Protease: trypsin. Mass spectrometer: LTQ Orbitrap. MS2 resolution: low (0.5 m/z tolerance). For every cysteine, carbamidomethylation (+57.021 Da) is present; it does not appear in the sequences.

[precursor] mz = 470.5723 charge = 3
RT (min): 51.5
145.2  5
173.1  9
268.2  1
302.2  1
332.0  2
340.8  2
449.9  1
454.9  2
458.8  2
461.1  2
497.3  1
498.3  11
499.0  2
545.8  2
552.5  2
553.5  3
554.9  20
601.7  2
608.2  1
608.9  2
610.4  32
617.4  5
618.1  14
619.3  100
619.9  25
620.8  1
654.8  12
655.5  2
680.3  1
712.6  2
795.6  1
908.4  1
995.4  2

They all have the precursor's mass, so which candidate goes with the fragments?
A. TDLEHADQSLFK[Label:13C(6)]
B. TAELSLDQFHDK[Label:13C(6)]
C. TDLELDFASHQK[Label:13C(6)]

Option: B; peptide: TAELSLDQFHDK[Label:13C(6)].

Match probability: 0.99
Explained peaks: 145.2 a2+; 173.1 b2+; 340.8 y5++; 454.9 y7++; 498.3 y8++; 554.9 y9++; 610.4 y10-H2O++; 619.3 y10++; 654.8 y11++